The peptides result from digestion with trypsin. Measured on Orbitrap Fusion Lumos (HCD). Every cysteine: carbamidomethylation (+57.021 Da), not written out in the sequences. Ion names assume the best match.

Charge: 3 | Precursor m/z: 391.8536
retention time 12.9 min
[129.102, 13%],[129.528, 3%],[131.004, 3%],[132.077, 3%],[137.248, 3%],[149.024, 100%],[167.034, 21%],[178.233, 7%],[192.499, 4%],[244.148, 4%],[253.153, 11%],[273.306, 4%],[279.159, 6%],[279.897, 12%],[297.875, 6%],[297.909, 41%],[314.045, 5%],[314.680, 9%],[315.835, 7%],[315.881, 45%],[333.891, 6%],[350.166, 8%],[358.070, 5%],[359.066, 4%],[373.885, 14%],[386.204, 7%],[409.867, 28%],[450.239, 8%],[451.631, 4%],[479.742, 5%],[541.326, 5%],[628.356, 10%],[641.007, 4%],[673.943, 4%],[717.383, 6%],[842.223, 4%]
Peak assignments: [(541.326, "y4"), (628.356, "y5"), (314.680, "y5++"), (450.239, "y8++"), (129.102, "y1-H2O")]
Suggested sequence: NCDGVSTHRK [probable]
Modified residues: only the fixed ones
Chemical formula: C45H76N18O17S
Calculated mass: 1172.5357 Da
Precursor error: +2.8 ppm
Backbone bonds with an ion: 3 of 9
Observed mass: 1172.539 Da